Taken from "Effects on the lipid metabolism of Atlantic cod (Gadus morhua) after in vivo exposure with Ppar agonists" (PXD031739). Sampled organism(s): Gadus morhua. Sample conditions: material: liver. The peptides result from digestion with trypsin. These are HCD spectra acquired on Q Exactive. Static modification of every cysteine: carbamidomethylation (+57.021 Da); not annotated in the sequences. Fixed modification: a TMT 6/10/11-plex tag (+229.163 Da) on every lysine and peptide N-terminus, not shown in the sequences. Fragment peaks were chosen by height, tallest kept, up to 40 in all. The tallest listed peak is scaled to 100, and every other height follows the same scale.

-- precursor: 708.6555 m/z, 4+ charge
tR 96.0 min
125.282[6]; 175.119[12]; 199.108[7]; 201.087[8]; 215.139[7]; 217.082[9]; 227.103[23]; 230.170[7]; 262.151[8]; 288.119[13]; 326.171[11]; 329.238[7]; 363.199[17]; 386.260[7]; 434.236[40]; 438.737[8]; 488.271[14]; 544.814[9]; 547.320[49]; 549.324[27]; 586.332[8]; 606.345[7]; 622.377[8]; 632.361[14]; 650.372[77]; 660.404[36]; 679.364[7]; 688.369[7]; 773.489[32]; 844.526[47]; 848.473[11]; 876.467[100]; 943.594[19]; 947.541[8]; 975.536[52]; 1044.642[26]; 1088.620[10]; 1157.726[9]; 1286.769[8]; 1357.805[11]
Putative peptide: VGYTPEVLTDAVAELTVALLLATSR, 0.99
Mods: only the fixed ones
Mass error: +1.2 ppm
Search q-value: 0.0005
Protein match: Glyoxylate reductase/hydroxypyruvate reductase b (grhprb, A0A8C5F4I0)
Protein positions: 132-156
Precursor neutral mass: 2830.593 Da
Order not shown by the fragments: P5-E6, T9-V12
Peaks accounted for: y1 at 175.119 | TP internal at 199.108 | AE internal at 201.087 | LT internal at 215.139 | TD internal at 217.082 | PE internal at 227.103 | intact tag at 230.170 | y2 at 262.151 | TDA internal at 288.119 | PEV internal at 326.171 | b1 at 329.238 | y3 at 363.199 | b2 at 386.260 | y4 at 434.236 | y5 at 547.320 | b3 at 549.324 | a4 at 622.377 | b4-H2O at 632.361 | b4 at 650.372 | y6 at 660.404 | y7 at 773.489 | y8 at 844.526 | a6 at 848.473 | b6 at 876.467 | y9 at 943.594 | a7 at 947.541 | b7 at 975.536 | y10 at 1044.642 | b8 at 1088.620 | y11 at 1157.726 | y12 at 1286.769 | y13 at 1357.805